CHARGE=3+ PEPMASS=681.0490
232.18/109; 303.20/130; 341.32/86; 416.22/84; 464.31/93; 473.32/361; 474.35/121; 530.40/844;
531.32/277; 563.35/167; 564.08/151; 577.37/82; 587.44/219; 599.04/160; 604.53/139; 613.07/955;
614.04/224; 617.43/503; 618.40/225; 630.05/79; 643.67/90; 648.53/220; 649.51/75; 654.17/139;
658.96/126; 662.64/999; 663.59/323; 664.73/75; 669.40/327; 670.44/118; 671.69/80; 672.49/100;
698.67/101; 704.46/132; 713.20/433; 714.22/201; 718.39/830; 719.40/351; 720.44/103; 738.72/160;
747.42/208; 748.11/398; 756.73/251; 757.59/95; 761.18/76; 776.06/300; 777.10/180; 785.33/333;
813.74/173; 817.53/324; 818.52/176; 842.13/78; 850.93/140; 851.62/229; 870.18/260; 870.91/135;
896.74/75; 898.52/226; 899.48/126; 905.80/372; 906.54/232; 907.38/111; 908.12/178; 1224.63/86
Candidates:
1. NLLGGLQKGDEVVTSGGIAGR | 99%
Molecular formula: C86H149N27O30
Error: +14.1 ppm
Bonds covered: 10 of 20
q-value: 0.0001
Neutral mass: 2040.125 Da
Order taken from the database: N1-L3, G4-E11, G20-R21
Peaks accounted for: y(2) at 232.18; y(3) at 303.20; b(3) at 341.32; y(4) at 416.22; y(5) at 473.32; y(5) iso1 at 474.35; y(6) at 530.40; y(6) iso1 at 531.32; b(11)^2 at 563.35; b(12)^2 at 613.07; y(7) at 617.43; y(7) iso1 at 618.40; b(13)^2 at 662.64; b(14)^2 at 713.20; y(8) at 718.39; y(8) iso1 at 719.40; b(15)-H2O^2 at 747.42; b(15)^2 at 756.73; b(16)-H2O^2 at 776.06; b(16)^2 at 785.33; b(17)^2 or y(17)-H2O^2 at 813.74; y(9) at 817.53; y(9) iso1 at 818.52; y(18)-H2O^2 at 842.13; y(18)^2 at 850.93; b(18)^2 at 870.18; b(19)-H2O^2 at 896.74; y(10)-H2O or y(19)-H2O^2 at 898.52; b(19)^2 at 905.80; b(12) at 1224.63

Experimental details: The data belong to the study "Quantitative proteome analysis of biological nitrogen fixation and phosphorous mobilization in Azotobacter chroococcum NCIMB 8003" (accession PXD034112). Sample conditions: organism: Azotobacter chroococcum; strain: NCIMB 8003; material: cells. Protein digestion was performed with trypsin. These are CID spectra acquired on Orbitrap Fusion. Fragment masses are of low resolution, good to about 0.5 m/z.